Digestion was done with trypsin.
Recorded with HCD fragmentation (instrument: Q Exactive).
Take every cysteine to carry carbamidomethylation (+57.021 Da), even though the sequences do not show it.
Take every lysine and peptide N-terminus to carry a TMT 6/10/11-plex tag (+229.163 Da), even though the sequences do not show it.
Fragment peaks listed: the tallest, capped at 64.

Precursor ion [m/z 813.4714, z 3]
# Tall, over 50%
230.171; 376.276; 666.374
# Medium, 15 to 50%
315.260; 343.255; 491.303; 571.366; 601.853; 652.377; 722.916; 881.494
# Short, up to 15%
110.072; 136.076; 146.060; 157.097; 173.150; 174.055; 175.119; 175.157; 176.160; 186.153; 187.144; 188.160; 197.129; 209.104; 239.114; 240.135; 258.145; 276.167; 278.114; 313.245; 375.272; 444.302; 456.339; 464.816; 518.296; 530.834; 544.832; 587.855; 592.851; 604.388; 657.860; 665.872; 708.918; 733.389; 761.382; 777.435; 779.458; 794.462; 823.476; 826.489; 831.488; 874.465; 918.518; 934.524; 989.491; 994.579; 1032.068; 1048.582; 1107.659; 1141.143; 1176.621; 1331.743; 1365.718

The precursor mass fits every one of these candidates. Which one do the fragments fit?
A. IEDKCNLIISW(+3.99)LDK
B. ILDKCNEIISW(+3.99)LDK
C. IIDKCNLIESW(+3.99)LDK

Option B, ILDKCNEIISW(+3.99)LDK. Ion types: b and y; matched: 14 for A, 20 for B and 15 for C.

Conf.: 0.90
Peak annotations:
230.171	whole tag
376.276	y1
666.374	b7++
571.366	b3
343.255	b1
722.916	b8++
881.494	y5
491.303	y2
315.260	a1
601.853	b6++
604.388	y3
994.579	y6
779.458	b9++
456.339	b2
794.462	y4
934.524	y11++
777.435	y4-NH3
544.832	b5++
464.816	b4++
518.296	int. KC
1331.743	b7
592.851	b6-H2O++
761.382	int. KCNE
1107.659	y7
278.114	int. SW(+3.99)
1032.068	b13++
657.860	b7-NH3++
1048.582	y13++